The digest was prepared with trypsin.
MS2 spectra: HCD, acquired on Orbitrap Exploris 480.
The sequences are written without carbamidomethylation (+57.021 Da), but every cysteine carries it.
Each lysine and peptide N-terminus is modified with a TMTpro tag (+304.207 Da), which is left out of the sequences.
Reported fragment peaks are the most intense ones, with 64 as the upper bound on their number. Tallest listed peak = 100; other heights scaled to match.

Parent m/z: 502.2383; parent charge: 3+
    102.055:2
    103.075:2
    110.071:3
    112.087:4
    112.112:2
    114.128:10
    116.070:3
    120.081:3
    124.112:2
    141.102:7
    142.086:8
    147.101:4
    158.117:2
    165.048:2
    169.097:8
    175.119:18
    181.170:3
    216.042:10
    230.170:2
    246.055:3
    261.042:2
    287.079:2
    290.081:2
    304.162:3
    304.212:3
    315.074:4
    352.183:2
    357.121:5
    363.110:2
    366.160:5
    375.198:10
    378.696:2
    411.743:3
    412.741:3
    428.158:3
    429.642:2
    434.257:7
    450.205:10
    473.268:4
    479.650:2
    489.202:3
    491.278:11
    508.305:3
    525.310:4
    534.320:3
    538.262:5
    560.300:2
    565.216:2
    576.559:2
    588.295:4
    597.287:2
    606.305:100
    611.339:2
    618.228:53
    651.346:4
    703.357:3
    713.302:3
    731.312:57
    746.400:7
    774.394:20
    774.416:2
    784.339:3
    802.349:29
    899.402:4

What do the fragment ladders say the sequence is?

The precursor ion (m/z 502.2383, charge 3+) has a neutral mass of 1503.693 Da.

y series, C-terminal end first, starting from the mass of water plus a proton (19.018):
y1 175.119: +156.101 = R
y2 304.162: +129.043 = E
y3 375.198: +71.036 = A
y4 618.228: +243.030 = Y(+79.97)
y5 731.312: +113.084 = L/I
y6 802.349: +71.037 = A
y7 899.402: +97.053 = P
From the final y ion to the whole peptide (MH+): 605.30 = a gap (could be D + W, after taking off the terminal +304.21, in either order)

b ladder, starting at 1.007 for a proton, read from the N-terminus:
b1 434.257: +433.250 = E with the terminal +304.21
b2 491.278: +57.021 = G
b3 606.305: +115.027 = D
b4 703.357: +97.052 = P
b5 774.394: +71.037 = A

The matching peptide is EGDPAIY[Phospho]AER; 1503.693 Da is its calculated mass. These steps cannot tell L from I.

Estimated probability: 0.99
Explained peaks: {"y1": 175.119, "y2": 304.162, "y3": 375.198, "y4": 618.228, "y5": 731.312, "y5++": 366.160, "y6": 802.349, "y7": 899.402, "y7++": 450.205, "b1": 434.257, "b2": 491.278, "b3": 606.305, "b4": 703.357, "b5": 774.394, "y5-H2O": 713.302, "y6-H2O": 784.339, "b2-H2O": 473.268, "b3-H2O": 588.295, "a5": 746.400, "internal-PA-CO": 141.102, "internal-PA": 169.097, "internal-Y[Phospho]A-CO": 287.079, "internal-Y[Phospho]A": 315.074, "internal-IY[Phospho]": 357.121, "internal-AIY[Phospho]": 428.158, "immonium E": 102.055, "immonium R-NH3": 112.087, "immonium Y(ph)": 216.042}